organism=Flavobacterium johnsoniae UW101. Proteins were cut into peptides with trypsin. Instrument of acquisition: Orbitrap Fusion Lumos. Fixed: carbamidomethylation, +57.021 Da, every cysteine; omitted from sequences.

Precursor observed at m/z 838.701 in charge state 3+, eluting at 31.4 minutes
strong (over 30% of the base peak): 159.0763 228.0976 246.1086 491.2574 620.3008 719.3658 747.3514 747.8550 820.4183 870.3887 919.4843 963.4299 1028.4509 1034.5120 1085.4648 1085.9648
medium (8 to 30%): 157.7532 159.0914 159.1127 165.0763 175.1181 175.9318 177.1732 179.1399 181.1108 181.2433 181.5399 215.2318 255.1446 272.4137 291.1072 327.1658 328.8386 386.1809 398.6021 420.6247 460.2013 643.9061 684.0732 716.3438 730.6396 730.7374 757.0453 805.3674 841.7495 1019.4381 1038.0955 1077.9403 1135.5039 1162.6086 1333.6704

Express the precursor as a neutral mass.
It is 2513.081 Da, since (m/z − 1.00728) × 3 gives that value.

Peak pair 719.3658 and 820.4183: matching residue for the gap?
Observed 101.0525, residue mass 101.0477, matched to threonine (T).

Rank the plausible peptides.
TGSVDEWMDCGNKDVTVETNTR
Confidence: 99%

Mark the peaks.
175.12: y1 +R, 491.26: y4 +TNT, 620.30: y5 +E, 719.37: y6 +V, 820.42: y7 +T, 919.48: y8 +V, 1034.51: y9 +D, 1162.61: y10 +K, 1333.67: y12 +GN, 747.35: y13^2 +C, 870.39: y15^2 +MD, 963.43: y16^2 +W, 1085.46: y18^2 +DE, 159.08: b2 +TG, 246.11: b3 +S, 460.20: b5 +VD, 1019.44: y17-NH3^2, 228.10: b3-H2O, 327.17: b4-H2O, 159.09: imm(W), 747.86: y13^2 iso1, 1085.96: y18^2 iso1